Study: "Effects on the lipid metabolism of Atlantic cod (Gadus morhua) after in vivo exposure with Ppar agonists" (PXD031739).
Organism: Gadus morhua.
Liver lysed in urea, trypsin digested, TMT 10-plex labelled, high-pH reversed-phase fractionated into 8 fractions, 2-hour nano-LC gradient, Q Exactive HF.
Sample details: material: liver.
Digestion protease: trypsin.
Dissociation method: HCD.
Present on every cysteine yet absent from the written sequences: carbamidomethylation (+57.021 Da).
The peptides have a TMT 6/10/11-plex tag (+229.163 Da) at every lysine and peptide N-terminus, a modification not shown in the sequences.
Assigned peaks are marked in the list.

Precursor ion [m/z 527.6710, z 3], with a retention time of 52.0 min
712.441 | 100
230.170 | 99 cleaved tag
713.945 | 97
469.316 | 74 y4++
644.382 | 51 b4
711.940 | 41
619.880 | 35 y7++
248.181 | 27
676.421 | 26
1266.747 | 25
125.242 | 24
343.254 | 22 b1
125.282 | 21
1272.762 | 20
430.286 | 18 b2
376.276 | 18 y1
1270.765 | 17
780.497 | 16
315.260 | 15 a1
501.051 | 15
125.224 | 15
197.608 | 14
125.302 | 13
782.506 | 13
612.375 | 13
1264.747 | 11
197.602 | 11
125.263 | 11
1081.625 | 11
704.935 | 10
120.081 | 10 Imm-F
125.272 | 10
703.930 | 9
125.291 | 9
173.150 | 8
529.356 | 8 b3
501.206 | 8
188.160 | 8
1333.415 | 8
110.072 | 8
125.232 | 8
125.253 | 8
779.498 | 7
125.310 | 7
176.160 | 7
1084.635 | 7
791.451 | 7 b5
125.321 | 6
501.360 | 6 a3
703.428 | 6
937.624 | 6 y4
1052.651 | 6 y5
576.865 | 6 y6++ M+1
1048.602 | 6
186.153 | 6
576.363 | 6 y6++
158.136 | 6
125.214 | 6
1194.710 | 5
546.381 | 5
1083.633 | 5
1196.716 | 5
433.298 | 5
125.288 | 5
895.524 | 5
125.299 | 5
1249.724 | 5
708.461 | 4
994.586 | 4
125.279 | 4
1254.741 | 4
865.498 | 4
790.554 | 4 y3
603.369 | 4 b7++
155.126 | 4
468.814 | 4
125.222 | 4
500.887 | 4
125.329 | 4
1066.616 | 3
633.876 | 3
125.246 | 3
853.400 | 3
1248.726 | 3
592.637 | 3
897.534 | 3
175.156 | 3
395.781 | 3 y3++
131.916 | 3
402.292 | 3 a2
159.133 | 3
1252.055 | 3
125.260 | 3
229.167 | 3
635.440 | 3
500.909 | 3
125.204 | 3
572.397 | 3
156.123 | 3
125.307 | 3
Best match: LSVDFGKK, firm, 99%
Modifications: only the fixed ones
Elemental formula: C65[13C]12H128N13[15N]3O18
Theoretical neutral mass: 1579.9906 Da
Precursor error: +0.4 ppm
Cleavages seen: 6 of 7